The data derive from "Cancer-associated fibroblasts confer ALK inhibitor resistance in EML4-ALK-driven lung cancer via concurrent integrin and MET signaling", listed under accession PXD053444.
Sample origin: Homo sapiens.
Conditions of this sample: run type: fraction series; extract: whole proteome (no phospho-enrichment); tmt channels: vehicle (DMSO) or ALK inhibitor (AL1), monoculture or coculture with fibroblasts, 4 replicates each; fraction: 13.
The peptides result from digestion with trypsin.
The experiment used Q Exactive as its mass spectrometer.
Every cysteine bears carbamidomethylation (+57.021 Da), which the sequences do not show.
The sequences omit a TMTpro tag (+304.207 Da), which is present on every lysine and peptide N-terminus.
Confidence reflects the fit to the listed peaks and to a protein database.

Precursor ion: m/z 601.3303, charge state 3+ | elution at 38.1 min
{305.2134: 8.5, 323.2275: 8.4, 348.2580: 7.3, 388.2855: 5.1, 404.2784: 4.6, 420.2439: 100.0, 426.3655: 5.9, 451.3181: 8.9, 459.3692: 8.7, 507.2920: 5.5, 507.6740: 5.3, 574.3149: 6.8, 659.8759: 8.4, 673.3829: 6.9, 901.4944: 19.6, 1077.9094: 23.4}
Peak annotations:
- 305.2134: tag ion
- 420.2439: b1
- 451.3181: y1
- 574.3149: b3
- 673.3829: b4
- 901.4944: b6
Top candidate: DPGVLDRM(ox)M(ox)K
Estimated probability: 0.99
Modifications: oxidation on M8 and oxidation on M9
Elemental formula: C64[13C]14H134N16[15N]4O23S2
Precursor error: -1.8 ppm
Intensity explained: 65%
Cleavages seen: 5 of 9
Observed mass: 1800.969 Da